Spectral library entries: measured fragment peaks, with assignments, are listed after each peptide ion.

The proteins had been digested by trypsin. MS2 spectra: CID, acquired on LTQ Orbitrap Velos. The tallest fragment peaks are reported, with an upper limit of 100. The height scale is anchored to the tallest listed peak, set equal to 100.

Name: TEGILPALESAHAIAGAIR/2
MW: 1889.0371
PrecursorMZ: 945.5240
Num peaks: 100
317.218 8
401.202 7 b4
447.257 5
478.263 4
486.288 7 a5
487.297 9 y5
496.278 9 b5-H2O
514.287 7 b5
600.382 5 y6
614.387 22
671.420 13 y7
688.885 74 y14++
690.349 8
706.849 4
715.857 5
716.359 10
728.431 13
729.420 10
734.367 16
735.384 6
742.416 5
745.428 33 y15++
763.397 5
772.397 7
772.885 5
777.376 8
808.476 18 y8
812.410 34
820.430 4
828.950 6
829.446 12
830.478 21 y17++
843.456 23
844.449 22
847.454 20
850.370 5
873.713 4
874.065 6
878.484 4
879.512 6 y9
885.454 4
924.518 9
924.754 9
925.003 9
926.462 6
926.986 6
927.213 5
927.505 6
928.529 9
929.505 5
930.496 5
933.958 11
934.472 6
964.410 4
966.542 20 y10
967.563 8
1041.592 18
1042.586 24
1045.595 16
1046.613 7
1047.464 5
1079.426 12
1082.597 5
1094.223 14
1094.549 17
1094.875 6
1095.594 21 y11
1107.571 4
1111.550 5
1117.889 11
1118.227 13
1118.554 11
1137.535 4
1151.597 6
1154.689 11
1155.683 18
1160.614 9
1176.573 6
1178.511 16
1208.119 4
1208.684 10 y12
1219.618 6 b12
1274.669 7
1275.625 4
1290.695 6
1291.594 9
1293.584 6
1311.647 4
1324.771 6
1325.799 8
1331.136 5
1376.763 100 y14
1403.735 8 b14
1474.814 4
1489.847 10 y15
1549.797 4
1571.824 9
1684.920 12
1685.901 13
1801.420 6
Probability correct: 99%

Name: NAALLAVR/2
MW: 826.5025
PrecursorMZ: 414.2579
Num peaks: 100
129.102 2
141.066 6
147.112 2
157.133 5 internal-AL-CO
158.092 29 a2
159.113 3
169.060 5 b2-NH3
169.133 4
173.128 2
175.119 12 y1
185.128 5 internal-AL
185.166 2
186.087 54 b2
187.107 2
193.097 4
199.180 8 internal-LL-CO
201.123 2
213.160 2
217.137 6
222.655 3
227.175 11 internal-LL
229.129 7 a3
245.131 5
253.116 3
257.124 52 b3
260.196 2
274.187 20 y2
277.156 2
281.113 3
288.202 7
301.168 22
327.700 29
342.211 2 a4
344.694 2
345.224 47 y3
347.223 5
353.185 4 b4-NH3
357.238 3 y7++
359.173 2
359.241 3
362.229 9
363.219 3
370.208 81 b4
381.214 3
381.549 2
381.680 3
388.227 4
390.670 2
391.234 3
392.196 4
395.689 3
396.740 20
400.211 2
400.544 4
402.218 2
402.685 5
402.738 4
403.205 30
403.665 2
405.253 11 precursor-H2O++
405.749 5 precursor-NH3++
422.736 2
438.728 2
458.308 100 y4
460.320 2
465.784 5
466.264 5 b5-NH3
472.289 4
474.592 7
474.925 6
476.270 3
479.277 13
479.732 3
481.768 2
483.292 31 b5
486.264 2
488.237 2
493.273 3
505.275 2
506.253 2
507.794 12
513.333 2
521.302 2
526.776 8
530.306 4
536.284 3
537.303 4 b6-NH3
542.768 2
543.258 2
554.330 14 b6
571.392 90 y5
584.376 12
601.329 22
618.338 2
636.377 2
640.312 10
642.429 97 y6
653.397 8 b7
697.461 5
723.451 5
Probability correct: 99%

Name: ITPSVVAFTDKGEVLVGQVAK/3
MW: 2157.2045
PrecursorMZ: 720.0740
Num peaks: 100
262.150 3
296.196 10
314.205 2
317.219 1 y3
353.218 2
361.219 2
385.281 5
407.263 2 y8++
413.275 9
442.302 2
445.275 5 y4
452.288 3
462.267 7
470.298 3 a5
480.279 3 b5-H2O
497.315 2
498.295 3 b5
500.290 2 y10++
502.298 48 y5
519.288 13
532.304 1
555.286 2
564.293 5
597.358 2 b6
599.354 11
600.365 2
601.366 26 y6
611.835 3
615.822 2
617.365 6
620.839 13
638.012 2
638.684 1
642.687 2
643.359 3
648.697 100 y19+++
649.852 2
653.015 3
654.102 3
654.596 3
656.386 3
659.023 1
666.353 12
672.375 4 y13++
673.354 13 b13++
674.368 3
682.389 3
682.713 2
689.884 1
697.439 1
700.383 2
702.394 2
702.889 5
743.386 2
745.913 3 y14++
757.423 3
765.931 2
767.405 6
772.424 3 y15-H2O++
775.430 3
777.385 2
779.429 31 b15++
799.387 1
806.417 3
813.515 5 y8
815.456 3 b8
820.459 1 b16-NH3++
824.424 25
828.963 38 b16++
857.471 6 b17++
880.509 1 y17++
902.940 1
904.493 4
905.512 2
908.439 1
921.503 2 b18++
922.503 4
947.470 2
953.490 2
954.508 1
956.509 2
958.983 3
961.502 3
962.518 2 b19-NH3++
971.035 9 b19++
971.496 13
972.544 63 y19++
979.527 3
981.518 2
1006.556 11 b20++
1010.504 6
1023.573 1
1028.073 2
1028.516 36
1127.585 7
1161.641 2
1179.629 2
1345.720 2
1346.681 1
1767.068 1
Probability correct: 99%